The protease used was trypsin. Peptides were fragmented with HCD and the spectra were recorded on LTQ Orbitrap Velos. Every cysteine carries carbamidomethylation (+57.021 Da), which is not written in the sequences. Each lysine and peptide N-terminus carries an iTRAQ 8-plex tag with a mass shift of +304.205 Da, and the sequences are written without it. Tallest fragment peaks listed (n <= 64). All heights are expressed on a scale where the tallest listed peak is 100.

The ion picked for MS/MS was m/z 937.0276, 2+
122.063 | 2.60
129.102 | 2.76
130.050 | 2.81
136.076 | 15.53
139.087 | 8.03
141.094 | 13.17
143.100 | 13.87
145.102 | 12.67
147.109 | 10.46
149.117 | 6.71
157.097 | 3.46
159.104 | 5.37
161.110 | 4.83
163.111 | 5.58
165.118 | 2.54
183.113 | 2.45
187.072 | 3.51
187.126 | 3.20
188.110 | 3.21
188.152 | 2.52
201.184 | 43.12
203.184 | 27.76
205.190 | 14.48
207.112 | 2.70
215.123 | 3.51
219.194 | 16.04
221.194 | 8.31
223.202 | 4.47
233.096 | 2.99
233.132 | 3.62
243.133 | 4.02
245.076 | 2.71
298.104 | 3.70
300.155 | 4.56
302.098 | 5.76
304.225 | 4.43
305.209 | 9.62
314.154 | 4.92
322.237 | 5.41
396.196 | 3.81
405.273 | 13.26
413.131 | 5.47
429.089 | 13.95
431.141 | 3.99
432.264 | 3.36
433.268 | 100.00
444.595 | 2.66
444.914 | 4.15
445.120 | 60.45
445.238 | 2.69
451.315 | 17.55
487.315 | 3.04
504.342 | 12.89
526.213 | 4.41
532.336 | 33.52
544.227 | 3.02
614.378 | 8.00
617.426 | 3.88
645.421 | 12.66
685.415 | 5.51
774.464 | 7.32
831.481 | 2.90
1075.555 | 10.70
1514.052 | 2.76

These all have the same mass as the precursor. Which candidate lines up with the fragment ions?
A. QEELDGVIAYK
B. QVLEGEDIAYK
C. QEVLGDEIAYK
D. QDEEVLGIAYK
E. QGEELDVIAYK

Choice B (QVLEGEDIAYK). The b and y ions that match come to 5 for A, 9 for B, 7 for C, 5 for D and 5 for E.

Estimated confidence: 99%
What each peak is: y1 +K (451.315) | y2 +Y (614.378) | y3 +A (685.415) | b1 +Q (433.268) | b2 +V (532.336) | b3 +L (645.421) | b4 +E (774.464) | b5 +G (831.481) | b7 +ED (1075.555) | a1 (405.273) | a2 (504.342) | a3 (617.426) | int. LEG (300.155) | int. GED (302.098) | int. EGED (431.141) | imm. Y (136.076) | tag ion (305.209)